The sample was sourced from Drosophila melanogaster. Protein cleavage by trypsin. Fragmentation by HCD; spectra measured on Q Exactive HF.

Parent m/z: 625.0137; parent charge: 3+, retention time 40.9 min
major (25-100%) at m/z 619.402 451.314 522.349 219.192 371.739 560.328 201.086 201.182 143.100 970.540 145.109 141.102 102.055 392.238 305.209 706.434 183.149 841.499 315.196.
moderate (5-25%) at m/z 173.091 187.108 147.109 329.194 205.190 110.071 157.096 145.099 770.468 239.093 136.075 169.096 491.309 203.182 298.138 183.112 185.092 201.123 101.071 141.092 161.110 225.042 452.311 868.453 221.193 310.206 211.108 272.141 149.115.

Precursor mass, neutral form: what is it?
It comes to 1872.019 Da, via (m/z − 1.00728) × 3.

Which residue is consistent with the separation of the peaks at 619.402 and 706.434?
The gap equals 87.032 and corresponds to serine (S), which has a residue mass of 87.032.

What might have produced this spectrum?
[+304.2054]-SVS[+79.9663]PIAEVSPAK[+304.2054]
Reliability: 99%

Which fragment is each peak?
619.402 y3, 451.314 y1, 522.349 y2, 560.328 b3-H3PO4, 970.540 b7-H3PO4, 102.055 immonium E, 392.238 b1, 305.209 cleaved tag, 706.434 y4, 841.499 b6-H3PO4, 770.468 b5-H3PO4, 491.309 b2, 310.206 y3 2+